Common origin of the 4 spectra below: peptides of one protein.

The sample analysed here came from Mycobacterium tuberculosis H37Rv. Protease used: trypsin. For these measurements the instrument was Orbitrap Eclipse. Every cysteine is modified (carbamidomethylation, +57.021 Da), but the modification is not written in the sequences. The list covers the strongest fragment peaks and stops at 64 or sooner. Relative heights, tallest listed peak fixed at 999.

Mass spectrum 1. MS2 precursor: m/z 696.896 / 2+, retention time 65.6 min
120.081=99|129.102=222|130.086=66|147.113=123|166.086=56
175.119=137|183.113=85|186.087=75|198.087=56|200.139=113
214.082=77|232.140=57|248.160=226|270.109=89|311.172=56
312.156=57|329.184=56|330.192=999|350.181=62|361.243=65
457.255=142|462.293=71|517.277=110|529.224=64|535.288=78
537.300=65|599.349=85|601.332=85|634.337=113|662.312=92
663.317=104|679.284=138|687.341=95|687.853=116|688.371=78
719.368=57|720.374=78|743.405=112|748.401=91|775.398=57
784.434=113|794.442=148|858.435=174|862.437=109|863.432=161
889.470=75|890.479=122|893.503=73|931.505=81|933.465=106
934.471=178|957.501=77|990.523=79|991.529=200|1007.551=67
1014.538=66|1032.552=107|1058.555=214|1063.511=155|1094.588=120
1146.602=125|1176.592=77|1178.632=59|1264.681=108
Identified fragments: y1 +K 147.113 | y2 +T 248.160 | y3 +L 361.243 | y4 +T 462.293 | y7 +GQF 794.442 | y8 +V 893.503 | y9 +N 1007.551 | y10 +S 1094.588 | y12 +GI 1264.681 | b6 599.349 | b8 +GQ 784.434 | b9 +F 931.505 | b10 +T 1032.552 | y1-H2O 129.102 | y1-NH3 130.086 | y9-NH3 990.523 | b9-H2O^2 457.255 | b10-H2O 1014.538 | prec-NH3^2 688.371 | immonium F 120.081
Putative IDs:
- KGISNVGQFTLTK [high, 99%]
Another precursor seems to contribute: QSLEASLAETEGR (2+, m/z 695.84): y1 175.119 | y2 232.140 | b3 329.184 | y6 662.312 | y7 775.398 | y9 933.465

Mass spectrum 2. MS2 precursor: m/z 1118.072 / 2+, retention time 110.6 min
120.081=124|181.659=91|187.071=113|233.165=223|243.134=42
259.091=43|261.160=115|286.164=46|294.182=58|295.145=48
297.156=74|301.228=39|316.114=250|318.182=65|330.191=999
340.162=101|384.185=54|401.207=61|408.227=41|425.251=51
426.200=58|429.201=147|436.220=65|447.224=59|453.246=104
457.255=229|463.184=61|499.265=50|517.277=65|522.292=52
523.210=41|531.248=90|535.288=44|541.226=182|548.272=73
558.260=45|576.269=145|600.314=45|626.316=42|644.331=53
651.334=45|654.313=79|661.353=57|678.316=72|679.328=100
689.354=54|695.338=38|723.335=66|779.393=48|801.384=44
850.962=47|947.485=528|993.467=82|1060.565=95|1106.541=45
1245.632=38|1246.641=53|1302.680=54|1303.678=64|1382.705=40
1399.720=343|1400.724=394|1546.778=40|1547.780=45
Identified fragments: y2 +FK 294.182 | y4 +DI 522.292 | y5 +E 651.334 | y6 +Q 779.393 | y8 +PA 947.485 | y9 +L 1060.565 | y12 +GGQ 1302.680 | y13 +P 1399.720 | y14 +F 1546.778 | b2 +FI 261.160 | b3 +G 318.182 | b4 +E 447.224 | b5 +E 576.269 | b6 +I 689.354 | y13-NH3 1382.705 | b5-H2O 558.260 | a2 233.165 | a5 548.272 | a6 661.353 | int(PAQ) 297.156 | int(GEE) 316.114 | int(PGGQ) 340.162 | int(PAQE) 426.200 | int(IGEE) 429.201 | int(PGGQL) 453.246 | int(PAQED) 541.226 | int(PAQEDI) 654.313 | immonium F 120.081 | y12 M+1 1303.678 | y13 M+1 1400.724 | y14 M+1 1547.780
Putative IDs:
- FIGEEIFPGGQLPAQEDIFK [high, 99%]

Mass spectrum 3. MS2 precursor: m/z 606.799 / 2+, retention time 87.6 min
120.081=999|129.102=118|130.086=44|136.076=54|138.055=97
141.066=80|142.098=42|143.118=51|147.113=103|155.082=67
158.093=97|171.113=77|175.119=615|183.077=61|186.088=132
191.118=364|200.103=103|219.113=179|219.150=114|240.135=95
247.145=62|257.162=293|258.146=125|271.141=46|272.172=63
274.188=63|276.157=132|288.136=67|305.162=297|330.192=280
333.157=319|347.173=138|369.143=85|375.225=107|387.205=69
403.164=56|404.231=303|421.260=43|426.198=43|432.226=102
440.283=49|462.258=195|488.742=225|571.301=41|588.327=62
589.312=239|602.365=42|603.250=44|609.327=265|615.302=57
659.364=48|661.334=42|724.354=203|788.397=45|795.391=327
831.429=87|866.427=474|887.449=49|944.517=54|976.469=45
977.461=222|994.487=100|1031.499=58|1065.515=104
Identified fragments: y1 +K 147.113 | y2 +E 276.157 | y3 +V 375.225 | y4 +S 462.258 | y5 +F 609.327 | y6 +D 724.354 | y7 +A 795.391 | y8 +A 866.427 | y9 +Q 994.487 | y10 +A 1065.515 | b2 +FA 219.113 | b3 +Q 347.173 | y1-H2O 129.102 | y1-NH3 130.086 | y2-H2O 258.146 | y9-H2O 976.469 | y9-NH3 977.461 | y9-H2O^2 488.742 | a2 191.118 | int(AQ) 200.103 | int(AQA) 271.141 | immonium F 120.081
Putative IDs:
- FAQAADFSVEK [high, 99%]

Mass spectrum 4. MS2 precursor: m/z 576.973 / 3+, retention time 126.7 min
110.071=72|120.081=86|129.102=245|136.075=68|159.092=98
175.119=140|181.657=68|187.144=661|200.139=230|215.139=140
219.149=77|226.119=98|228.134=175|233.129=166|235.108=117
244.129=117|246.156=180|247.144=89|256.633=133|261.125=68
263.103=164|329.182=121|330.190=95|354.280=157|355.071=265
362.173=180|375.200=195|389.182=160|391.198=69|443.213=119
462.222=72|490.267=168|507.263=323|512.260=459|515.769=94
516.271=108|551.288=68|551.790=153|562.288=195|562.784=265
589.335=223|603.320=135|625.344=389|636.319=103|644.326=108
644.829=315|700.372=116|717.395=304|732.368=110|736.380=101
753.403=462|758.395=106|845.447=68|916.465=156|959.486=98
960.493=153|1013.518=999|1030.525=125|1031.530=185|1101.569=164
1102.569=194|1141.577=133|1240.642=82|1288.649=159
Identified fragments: y1 +R 175.119 | y5 603.320 | y6 +E 732.368 | y7 +L 845.447 | y8 +N 959.486 | y9 +A 1030.525 | y9^2 515.769 | y10 +A 1101.569 | y10^2 551.288 | y11^2 +W 644.326 | b2 +TL 215.139 | b3 +N 329.182 | b7-NH3 753.403 | a2 187.144 | immonium W 159.092 | y9^2 M+1 516.271 | y10 M+1 1102.569
Putative IDs:
- TLNIWAANLEANKDR [high, 99%]

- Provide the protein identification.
  S-adenosylmethionine-dependent methyltransferase UmaA (umaA, Q6MX39).

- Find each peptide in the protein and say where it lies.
  FIGEEIFPGGQLPAQEDIFK (193-212), FAQAADFSVEK (213-223), TLNIWAANLEANKDR (234-248), KGISNVGQFTLTK (274-286).

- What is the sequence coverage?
  59 of 286 residues covered (21%).